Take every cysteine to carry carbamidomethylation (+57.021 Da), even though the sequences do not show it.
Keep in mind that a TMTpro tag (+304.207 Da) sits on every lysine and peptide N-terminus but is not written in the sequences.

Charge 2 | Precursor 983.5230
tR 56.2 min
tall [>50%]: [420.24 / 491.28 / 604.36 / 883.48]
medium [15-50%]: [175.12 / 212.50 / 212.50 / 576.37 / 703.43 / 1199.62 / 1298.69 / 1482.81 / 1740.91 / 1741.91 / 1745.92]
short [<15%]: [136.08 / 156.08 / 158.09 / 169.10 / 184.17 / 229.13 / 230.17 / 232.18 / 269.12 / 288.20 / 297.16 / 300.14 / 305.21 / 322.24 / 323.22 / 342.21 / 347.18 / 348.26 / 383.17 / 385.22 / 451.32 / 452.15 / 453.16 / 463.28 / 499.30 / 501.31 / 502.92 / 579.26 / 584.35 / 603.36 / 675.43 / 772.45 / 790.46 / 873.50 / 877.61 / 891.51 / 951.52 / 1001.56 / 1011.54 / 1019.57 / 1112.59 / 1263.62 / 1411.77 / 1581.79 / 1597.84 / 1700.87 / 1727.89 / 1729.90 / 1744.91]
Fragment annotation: 175.12 y1+ +R; 288.20 y2+ +L; 501.31 y4+ +VN; 1263.62 y11+; 420.24 b1+ +D; 491.28 b2+ +A; 604.36 b3+ +I; 703.43 b4+ +V; 790.46 b5+ +S; 891.51 b6+ +T; 1019.57 b7+ +Q; 158.09 y1-NH3+; 385.22 y3-NH3+; 883.48 y8-CH4SO+; 1011.54 y9-CH4SO+; 1112.59 y10-CH4SO+; 1199.62 y11-CH4SO+; 1298.69 y12-CH4SO+; 1411.77 y13-CH4SO+; 1482.81 y14-CH4SO+; 772.45 b5-H2O+; 873.50 b6-H2O+; 1001.56 b7-H2O+; 463.28 a2+; 576.37 a3+; 675.43 a4+; 951.52 p-CH4SO++; 169.10 int PA; 297.16 int QPA; 305.21 tag ion
Best hit: DAIVSTQPAM(ox)MVNLR 0.55; DAIVSTQPAMM(ox)VNLR 0.40
Too few site-determining ions to place the modification firmly.
Protein: C2CD2-like (C2cd2l, F7EUW3); Residues: 244-258; Taxon: Rattus norvegicus

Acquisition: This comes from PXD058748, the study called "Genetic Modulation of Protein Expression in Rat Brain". The sample analysed here came from Rattus norvegicus. Sample conditions: material: whole brain. Peptides were generated by digestion with trypsin. Instrument = Orbitrap Fusion; fragmentation = HCD.